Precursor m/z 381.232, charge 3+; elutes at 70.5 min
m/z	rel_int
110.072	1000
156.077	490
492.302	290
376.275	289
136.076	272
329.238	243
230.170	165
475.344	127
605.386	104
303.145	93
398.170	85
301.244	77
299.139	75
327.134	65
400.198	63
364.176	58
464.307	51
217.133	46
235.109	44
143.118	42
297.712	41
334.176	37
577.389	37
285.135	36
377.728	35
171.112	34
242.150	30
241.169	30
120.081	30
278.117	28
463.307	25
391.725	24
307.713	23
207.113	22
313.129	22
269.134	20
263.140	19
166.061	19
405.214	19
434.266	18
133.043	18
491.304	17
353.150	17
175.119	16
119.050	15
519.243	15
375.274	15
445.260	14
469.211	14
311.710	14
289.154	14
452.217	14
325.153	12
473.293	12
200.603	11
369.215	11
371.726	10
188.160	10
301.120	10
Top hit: YYAVAVVK[TMT6plex]
Confidence: probable
Calculated monoisotopic mass: 1140.6746 Da
Cleavages seen: 4 of 7
Precursor neutral mass: 1140.674 Da
Stretches of unproven order: V4-V6
Identified fragments:
136.076	imm. Y
230.170	tag ion
242.150	internal-AVA
299.139	a2
327.134	b2
334.176	internal-YAV
376.275	y1
398.170	b3
405.214	internal-YAVA
475.344	y2

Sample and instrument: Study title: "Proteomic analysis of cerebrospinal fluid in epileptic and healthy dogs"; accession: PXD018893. Taxonomy: Canis lupus familiaris. Cleaved with trypsin. Spectrometer: Q Exactive Plus.